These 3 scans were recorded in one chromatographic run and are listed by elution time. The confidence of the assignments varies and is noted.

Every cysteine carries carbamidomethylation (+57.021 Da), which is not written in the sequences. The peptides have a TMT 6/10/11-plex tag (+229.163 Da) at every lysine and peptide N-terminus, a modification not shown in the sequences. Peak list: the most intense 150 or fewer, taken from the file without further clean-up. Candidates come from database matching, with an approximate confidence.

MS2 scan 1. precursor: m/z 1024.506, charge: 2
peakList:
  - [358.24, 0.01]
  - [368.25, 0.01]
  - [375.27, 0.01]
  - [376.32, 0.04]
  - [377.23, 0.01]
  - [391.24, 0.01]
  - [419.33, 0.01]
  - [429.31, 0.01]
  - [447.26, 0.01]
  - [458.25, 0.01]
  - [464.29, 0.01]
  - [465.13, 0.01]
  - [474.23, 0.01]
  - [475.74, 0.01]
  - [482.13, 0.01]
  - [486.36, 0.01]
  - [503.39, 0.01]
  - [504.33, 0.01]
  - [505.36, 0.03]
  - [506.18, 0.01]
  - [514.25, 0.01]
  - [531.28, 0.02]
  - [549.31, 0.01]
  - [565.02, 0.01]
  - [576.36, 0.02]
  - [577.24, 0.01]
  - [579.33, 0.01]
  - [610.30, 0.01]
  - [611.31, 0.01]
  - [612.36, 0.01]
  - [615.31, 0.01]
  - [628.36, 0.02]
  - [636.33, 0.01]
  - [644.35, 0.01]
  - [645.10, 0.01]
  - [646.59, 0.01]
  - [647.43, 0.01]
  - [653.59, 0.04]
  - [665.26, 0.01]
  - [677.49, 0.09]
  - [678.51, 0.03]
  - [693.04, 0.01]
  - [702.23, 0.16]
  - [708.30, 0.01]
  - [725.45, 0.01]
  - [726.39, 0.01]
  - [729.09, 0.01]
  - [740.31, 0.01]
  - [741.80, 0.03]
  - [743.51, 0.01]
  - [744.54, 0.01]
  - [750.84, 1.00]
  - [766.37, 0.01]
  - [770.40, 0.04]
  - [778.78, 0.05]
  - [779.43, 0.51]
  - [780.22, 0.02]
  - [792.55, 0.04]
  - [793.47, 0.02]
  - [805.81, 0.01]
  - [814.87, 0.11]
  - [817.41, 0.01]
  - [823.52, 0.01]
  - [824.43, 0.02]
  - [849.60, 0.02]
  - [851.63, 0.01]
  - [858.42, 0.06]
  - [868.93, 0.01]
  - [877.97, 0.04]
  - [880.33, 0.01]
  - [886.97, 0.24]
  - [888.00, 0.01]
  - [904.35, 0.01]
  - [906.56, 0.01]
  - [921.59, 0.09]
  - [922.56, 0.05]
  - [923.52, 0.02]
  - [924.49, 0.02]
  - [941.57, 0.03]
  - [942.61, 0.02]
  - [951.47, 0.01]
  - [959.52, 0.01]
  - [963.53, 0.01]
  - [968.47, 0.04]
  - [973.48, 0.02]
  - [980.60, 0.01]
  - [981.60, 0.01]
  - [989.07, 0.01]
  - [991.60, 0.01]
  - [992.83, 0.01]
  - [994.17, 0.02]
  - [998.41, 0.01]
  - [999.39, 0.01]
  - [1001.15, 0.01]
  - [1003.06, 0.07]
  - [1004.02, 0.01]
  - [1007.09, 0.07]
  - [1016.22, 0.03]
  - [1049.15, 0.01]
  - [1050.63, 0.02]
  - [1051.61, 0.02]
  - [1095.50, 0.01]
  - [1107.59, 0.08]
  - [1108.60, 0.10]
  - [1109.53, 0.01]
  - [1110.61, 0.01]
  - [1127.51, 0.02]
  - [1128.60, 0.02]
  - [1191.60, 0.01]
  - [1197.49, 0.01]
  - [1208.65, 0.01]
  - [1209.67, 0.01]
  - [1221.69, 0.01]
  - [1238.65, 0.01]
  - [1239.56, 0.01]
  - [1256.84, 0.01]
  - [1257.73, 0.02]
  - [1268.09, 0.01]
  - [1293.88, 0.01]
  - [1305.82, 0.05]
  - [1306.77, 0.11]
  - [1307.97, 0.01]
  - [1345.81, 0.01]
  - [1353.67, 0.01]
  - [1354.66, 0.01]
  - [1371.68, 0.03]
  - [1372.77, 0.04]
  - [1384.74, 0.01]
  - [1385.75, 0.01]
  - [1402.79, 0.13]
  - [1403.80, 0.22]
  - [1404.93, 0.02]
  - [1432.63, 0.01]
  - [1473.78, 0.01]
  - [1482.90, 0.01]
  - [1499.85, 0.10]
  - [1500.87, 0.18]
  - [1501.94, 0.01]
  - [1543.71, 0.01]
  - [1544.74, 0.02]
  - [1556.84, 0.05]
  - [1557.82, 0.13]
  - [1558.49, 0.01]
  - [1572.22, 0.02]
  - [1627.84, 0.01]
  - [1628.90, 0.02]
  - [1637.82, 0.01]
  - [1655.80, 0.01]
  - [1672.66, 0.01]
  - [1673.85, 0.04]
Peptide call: not identified

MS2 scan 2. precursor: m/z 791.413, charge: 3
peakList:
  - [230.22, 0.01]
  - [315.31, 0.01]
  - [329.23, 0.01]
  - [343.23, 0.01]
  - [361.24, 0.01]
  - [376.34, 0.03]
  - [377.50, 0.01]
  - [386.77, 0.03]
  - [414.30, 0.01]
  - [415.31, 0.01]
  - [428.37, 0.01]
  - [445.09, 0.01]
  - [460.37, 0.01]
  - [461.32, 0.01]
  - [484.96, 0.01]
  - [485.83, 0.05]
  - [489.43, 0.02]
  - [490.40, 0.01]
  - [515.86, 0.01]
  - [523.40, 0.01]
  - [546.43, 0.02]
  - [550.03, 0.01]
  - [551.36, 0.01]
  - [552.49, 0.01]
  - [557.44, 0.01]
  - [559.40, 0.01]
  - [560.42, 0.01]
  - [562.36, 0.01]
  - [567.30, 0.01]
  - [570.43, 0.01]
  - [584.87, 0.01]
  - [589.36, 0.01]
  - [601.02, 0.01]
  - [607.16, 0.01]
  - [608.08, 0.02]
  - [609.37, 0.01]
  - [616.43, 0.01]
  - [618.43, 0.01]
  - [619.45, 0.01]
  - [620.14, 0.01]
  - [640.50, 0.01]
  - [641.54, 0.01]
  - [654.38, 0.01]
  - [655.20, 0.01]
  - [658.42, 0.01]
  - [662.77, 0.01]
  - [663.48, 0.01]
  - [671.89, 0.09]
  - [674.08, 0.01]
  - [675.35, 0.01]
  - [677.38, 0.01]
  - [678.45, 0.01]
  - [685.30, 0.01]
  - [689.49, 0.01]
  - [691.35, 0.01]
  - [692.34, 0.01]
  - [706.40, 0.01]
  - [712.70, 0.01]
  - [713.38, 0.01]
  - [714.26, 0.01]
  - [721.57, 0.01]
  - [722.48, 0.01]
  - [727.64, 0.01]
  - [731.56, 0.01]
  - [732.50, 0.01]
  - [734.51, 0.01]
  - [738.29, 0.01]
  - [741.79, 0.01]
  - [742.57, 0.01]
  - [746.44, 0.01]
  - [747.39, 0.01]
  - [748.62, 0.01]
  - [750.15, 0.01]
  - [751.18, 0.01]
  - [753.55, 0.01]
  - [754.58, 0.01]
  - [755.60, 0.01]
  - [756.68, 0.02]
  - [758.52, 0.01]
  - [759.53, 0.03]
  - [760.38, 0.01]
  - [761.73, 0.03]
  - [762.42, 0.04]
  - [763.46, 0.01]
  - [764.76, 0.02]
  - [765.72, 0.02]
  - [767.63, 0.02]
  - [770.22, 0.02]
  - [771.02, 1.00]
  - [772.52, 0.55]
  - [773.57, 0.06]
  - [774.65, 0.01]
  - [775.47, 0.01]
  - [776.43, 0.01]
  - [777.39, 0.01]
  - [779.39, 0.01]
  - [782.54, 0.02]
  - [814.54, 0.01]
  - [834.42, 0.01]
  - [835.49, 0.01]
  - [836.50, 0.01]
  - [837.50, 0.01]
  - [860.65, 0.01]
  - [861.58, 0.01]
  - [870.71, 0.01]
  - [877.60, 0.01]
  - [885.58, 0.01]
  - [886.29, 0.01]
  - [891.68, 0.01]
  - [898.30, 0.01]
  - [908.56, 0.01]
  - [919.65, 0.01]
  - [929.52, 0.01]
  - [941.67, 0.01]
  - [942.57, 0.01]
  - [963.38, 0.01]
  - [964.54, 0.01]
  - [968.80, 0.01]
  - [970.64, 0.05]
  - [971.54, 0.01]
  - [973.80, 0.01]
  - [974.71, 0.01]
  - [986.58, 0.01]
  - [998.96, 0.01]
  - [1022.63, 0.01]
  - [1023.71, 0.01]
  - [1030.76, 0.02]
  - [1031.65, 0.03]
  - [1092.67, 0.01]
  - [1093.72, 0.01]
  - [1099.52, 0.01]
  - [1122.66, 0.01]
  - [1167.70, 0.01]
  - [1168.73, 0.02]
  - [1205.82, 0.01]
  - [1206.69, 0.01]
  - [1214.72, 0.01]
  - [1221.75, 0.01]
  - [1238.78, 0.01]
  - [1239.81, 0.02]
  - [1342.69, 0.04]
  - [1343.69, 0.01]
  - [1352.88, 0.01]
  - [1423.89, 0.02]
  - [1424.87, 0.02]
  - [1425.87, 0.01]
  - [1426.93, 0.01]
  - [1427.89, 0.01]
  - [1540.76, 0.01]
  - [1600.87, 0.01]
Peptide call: none found

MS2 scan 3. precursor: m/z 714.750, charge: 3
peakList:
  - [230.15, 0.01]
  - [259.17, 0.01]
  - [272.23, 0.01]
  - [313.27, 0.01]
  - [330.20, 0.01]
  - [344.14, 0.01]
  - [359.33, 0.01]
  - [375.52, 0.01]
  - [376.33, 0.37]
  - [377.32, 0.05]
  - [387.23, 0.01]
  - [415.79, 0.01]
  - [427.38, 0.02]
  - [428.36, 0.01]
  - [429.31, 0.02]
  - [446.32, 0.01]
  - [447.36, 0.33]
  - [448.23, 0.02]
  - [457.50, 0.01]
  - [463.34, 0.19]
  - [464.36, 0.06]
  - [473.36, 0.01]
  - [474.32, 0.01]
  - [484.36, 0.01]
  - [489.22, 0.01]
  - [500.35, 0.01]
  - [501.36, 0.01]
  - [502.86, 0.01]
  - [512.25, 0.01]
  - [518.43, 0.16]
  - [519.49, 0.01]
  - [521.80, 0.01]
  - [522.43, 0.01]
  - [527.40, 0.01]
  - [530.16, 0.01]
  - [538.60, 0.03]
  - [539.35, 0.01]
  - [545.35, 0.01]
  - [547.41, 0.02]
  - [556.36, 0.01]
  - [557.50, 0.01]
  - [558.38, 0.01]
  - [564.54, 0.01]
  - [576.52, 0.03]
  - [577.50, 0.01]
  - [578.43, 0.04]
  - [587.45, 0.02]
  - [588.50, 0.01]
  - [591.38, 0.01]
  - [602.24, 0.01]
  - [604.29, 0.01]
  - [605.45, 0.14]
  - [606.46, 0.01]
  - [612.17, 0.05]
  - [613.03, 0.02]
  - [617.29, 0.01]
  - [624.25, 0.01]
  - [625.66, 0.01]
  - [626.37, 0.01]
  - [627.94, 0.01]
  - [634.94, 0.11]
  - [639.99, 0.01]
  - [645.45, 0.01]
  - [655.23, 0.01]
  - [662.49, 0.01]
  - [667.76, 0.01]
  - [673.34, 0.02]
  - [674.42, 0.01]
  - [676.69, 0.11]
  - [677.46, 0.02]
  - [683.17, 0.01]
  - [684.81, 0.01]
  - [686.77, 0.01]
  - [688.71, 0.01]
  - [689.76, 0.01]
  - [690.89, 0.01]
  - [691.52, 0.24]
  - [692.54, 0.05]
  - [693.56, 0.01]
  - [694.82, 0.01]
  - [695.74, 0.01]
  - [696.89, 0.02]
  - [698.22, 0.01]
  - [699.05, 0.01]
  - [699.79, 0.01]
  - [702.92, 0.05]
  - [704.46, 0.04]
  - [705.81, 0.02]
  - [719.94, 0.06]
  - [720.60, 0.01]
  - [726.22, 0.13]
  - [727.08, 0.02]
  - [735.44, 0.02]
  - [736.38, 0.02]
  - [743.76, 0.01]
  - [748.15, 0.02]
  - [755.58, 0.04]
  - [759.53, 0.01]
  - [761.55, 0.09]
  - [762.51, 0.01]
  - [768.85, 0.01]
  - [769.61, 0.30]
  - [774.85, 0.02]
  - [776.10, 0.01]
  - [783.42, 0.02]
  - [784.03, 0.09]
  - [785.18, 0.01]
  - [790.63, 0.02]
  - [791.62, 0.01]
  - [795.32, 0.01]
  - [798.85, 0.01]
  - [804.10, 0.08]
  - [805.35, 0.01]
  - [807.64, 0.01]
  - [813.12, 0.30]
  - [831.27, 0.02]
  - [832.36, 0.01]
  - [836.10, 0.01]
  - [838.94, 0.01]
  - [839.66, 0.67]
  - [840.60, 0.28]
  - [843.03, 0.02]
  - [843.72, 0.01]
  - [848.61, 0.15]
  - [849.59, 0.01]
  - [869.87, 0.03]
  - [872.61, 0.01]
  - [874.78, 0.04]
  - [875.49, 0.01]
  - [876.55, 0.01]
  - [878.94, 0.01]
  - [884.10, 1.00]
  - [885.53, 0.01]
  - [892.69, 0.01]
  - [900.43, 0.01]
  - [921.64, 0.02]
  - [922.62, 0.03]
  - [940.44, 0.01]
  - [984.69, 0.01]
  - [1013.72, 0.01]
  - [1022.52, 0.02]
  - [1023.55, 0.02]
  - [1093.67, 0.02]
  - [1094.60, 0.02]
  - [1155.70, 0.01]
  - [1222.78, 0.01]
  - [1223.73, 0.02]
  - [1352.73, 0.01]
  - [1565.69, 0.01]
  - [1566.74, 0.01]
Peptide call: GHEMTSIGLLLGVSAAK
Confidence: secure, 98%
Assignments: 376.33 [y1] | 377.32 [y1 isotope] | 447.36 [y2] | 448.23 [y2 isotope] | 518.43 [y3] | 519.49 [y3 isotope] | 578.43 [b9(2+)] | 605.45 [y4] | 606.46 [y4 isotope] | 634.94 [b10(2+)] | 691.52 [b11(2+)] | 704.46 [y5] | 719.94 [b12(2+)] | 761.55 [y6] | 762.51 [y6 isotope] | 769.61 [b13(2+)] | 804.10 [b14-H2O(2+)] | 813.12 [b14(2+)] | 839.66 [b15-H2O(2+)] | 848.61 [b15(2+)] | 884.10 [b16(2+)]

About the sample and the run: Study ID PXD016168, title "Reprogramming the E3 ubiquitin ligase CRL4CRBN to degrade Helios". Organism(s): Homo sapiens. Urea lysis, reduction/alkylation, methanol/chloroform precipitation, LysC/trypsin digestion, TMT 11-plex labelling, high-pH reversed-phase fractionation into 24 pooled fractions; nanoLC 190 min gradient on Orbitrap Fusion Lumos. Sample details: run type: fraction series; strain: Jurkat; material: cells; health: T-cell acute lymphoblastic leukemia cell line; time: 4 hours; tmt channels: vehicle (DMSO) x3, ALV1 1 µM, ALV2 1 µM; fraction: 21. Digestion enzyme: trypsin. The fragmentation method was CID, and the measurements were made on Orbitrap Fusion Lumos. MS2 resolution: low (0.5 m/z tolerance).